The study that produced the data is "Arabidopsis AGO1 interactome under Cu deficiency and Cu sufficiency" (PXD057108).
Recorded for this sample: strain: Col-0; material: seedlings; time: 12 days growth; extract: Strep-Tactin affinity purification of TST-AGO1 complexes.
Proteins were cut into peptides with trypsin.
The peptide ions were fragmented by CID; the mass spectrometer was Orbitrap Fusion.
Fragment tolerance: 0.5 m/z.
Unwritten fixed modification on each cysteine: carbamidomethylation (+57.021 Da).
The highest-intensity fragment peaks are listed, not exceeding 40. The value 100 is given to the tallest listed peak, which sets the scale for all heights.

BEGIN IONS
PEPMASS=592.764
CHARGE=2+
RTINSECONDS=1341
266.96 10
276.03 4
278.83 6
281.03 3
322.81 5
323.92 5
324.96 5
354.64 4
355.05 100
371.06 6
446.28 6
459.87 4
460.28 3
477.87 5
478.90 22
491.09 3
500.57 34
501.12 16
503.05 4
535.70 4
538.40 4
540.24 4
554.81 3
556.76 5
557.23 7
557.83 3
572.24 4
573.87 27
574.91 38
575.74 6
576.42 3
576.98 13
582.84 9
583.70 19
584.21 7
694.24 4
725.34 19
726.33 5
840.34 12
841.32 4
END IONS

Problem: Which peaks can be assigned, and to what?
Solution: y4 (491.09), y6 +PH (725.34), y7 +D (840.34), y8++ +C (500.57), b4 (460.28), b5 +P (557.23), b6 +H (694.24), p-H2O++ (583.70), y6 M+1 (726.33), y7 M+1 (841.32)

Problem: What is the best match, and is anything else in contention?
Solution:
1. ALCDPHCSPK 0.99

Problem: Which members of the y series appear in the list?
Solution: y4, y6, y7 and y8.